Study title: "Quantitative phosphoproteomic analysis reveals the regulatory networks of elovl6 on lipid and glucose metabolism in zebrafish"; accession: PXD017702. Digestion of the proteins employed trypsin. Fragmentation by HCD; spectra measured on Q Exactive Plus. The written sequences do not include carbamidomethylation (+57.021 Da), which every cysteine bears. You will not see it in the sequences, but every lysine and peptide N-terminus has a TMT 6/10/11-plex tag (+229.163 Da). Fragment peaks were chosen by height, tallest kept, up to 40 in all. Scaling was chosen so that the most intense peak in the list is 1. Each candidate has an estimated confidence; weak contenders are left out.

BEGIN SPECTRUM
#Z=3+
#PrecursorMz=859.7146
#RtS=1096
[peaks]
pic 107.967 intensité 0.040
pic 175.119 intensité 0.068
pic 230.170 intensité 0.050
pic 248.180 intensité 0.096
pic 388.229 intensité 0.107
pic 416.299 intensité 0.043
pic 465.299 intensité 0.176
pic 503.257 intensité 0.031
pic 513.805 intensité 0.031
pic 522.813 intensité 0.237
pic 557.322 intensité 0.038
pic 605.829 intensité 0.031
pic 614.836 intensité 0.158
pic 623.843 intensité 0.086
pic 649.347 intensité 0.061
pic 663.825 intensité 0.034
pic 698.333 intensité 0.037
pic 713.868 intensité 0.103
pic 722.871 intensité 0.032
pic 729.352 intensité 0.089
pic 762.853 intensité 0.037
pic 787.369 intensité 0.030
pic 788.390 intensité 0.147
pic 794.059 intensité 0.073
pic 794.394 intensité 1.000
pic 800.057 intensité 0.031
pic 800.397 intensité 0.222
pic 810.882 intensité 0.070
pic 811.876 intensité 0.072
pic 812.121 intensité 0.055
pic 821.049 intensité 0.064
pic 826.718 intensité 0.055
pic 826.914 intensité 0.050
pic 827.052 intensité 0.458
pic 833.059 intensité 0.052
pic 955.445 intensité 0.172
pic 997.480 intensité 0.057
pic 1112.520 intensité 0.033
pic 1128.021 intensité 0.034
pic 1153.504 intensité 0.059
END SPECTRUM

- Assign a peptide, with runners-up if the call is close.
  - RKADDS[+79.9663]DS[+79.9663]EPEPEDNVR | 0.99

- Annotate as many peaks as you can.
  m/z 175.119: y1
m/z 388.229: y3
m/z 503.257: y4
m/z 729.352: y6
m/z 955.445: y8
m/z 465.299: b4(2+)
m/z 522.813: b5(2+)
m/z 663.825: b7(2+)
m/z 1153.504: y10-98
m/z 513.805: b5-18(2+)
m/z 557.322: b6-98(2+)
m/z 614.836: b7-98(2+)
m/z 698.333: b8-98(2+)
m/z 762.853: b9-98(2+)
m/z 827.052: prec-98(3+)
m/z 230.170: intact tag

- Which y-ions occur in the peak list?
  y1, y3, y4, y6 and y8.

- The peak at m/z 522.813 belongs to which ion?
  The annotation at m/z 522.813 is b5(2+), which stands for the first 5 residues (RKADD), charge 2+.

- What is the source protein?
  5'-3' exoribonuclease (xrn2, A0A0R4ISJ3), residues 502 to 518.

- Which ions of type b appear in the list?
  b4, b5 and b7.